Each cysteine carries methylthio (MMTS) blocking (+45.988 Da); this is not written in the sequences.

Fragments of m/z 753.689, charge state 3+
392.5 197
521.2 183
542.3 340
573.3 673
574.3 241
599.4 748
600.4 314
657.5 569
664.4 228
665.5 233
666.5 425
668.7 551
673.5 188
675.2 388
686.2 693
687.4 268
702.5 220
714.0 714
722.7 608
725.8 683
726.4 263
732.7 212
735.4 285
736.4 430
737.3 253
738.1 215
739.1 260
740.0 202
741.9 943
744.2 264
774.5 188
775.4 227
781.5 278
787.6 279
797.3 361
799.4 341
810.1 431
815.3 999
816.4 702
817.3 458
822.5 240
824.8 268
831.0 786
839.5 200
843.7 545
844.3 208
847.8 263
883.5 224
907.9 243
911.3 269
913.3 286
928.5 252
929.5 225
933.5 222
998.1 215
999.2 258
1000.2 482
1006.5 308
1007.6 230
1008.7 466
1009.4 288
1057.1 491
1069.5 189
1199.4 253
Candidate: FAHALEAVCIETIESGFM(+15.99)TK
P(correct): 90%
Other candidates: -
Mods: oxidation on M18
Formula: C99H155N23O31S3
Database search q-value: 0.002
Protein match: Isocitrate dehydrogenase [NADP] (BEMITA_LOCUS9768, A0A9P0AI10)
Residues: 353-372
Taxon: Bemisia tabaci
Residues whose order the peaks leave open: F1-V8, C9-T12, F17-M18, T19-K20
Labelled peaks: 542.3 [y4], 599.4 [y5], 686.2 [y6], 815.3 [y7], 928.5 [y8], 839.5 [b8], 666.5 [b12²⁺], 722.7 [b13²⁺], 787.6 [b14²⁺], 831.0 [b15²⁺], 1006.5 [b18²⁺], 911.3 [y8-NH3], 600.4 [y5 M+1], 687.4 [y6 M+1]

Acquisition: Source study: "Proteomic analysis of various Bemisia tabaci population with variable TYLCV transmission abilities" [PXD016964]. Biological source: Bemisia tabaci. The sample: material: whole adult insects; medium: cotton seedlings. The protein sample was treated with trypsin for digestion. Spectrometer: LTQ Orbitrap Velos. The fragment scans are low resolution (about ±0.5 m/z).